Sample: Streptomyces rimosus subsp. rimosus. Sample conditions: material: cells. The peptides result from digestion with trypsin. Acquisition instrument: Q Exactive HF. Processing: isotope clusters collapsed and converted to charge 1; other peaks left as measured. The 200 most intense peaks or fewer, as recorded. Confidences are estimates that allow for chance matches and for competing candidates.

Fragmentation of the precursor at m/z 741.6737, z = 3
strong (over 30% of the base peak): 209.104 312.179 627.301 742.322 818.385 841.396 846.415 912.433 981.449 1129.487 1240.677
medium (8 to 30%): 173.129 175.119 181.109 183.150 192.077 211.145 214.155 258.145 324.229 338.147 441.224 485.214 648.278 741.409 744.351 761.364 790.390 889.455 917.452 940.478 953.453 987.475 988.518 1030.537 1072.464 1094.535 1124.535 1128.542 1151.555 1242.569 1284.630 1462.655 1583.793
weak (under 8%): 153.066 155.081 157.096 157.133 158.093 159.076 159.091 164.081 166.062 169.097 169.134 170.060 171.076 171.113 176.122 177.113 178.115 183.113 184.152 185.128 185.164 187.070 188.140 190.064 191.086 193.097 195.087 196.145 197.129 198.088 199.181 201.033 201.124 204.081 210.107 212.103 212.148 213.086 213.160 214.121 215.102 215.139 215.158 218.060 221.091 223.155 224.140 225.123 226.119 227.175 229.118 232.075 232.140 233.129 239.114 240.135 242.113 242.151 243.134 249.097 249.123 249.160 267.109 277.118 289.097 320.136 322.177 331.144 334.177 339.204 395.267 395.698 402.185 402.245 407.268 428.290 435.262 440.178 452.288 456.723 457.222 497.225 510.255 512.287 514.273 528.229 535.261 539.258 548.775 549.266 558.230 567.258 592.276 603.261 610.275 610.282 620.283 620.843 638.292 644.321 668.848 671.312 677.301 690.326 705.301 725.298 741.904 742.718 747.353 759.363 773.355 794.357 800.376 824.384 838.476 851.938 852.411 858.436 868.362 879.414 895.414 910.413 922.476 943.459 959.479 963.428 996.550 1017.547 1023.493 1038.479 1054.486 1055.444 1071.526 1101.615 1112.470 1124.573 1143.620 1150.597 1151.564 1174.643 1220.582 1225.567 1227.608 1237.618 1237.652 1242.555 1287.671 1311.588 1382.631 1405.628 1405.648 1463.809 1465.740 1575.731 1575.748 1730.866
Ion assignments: 175.119 y1 +R; 312.179 y2 +H; 441.224 y3 +E; 627.301 y4 +W; 841.396 y6 +VD; 912.433 y7 +A; 456.723 y7(2+); 1072.464 y8 +C(cam); 1129.487 y9 +G; 1242.569 y10 +L; 1405.628 y11 +Y; 1462.655 y12 +G; 1575.731 y13 +L; 209.104 b2 +AH; 338.147 b3 +E; 485.214 b4 +F; 648.278 b5 +Y; 761.364 b6 +L; 818.385 b7 +G; 981.449 b8 +Y; 1094.535 b9 +L; 1151.555 b10 +G; 1311.588 b11 +C(cam); 1382.631 b12 +A; 158.093 y1-17; 610.275 y4-17; 725.298 y5-17; 895.414 y7-17; 1055.444 y8-17; 1112.470 y9-17; 320.136 b3-18; 800.376 b7-18; 181.109 a2; 457.222 a4; 620.283 a5; 790.390 a7; 953.453 a8; 171.113 int. LG; 190.064 int. GC(cam)-28; 193.097 int. GY-28; 204.081 int. C(cam)A-28; 215.102 int. VD; 218.060 int. GC(cam); 221.091 int. GY; 232.075 int. C(cam)A; 239.114 int. HE-28; 249.097 int. HE-18; 249.123 int. EF-28; 267.109 int. HE; 277.118 int. EF; 289.097 int. GC(cam)A; 331.144 int. LGC(cam); 334.177 int. YLG; 402.185 int. LGC(cam)A; 159.091 imm W; 176.122 y1+i; 210.107 b2+i
Candidate: AHEFYLGYLGC(cam)AVDWEHR (99%)
Modified residues: carbamidomethylation on C11; Error: -0.5 ppm; Share of listed intensity explained: 54%; Bond coverage: 15 of 17; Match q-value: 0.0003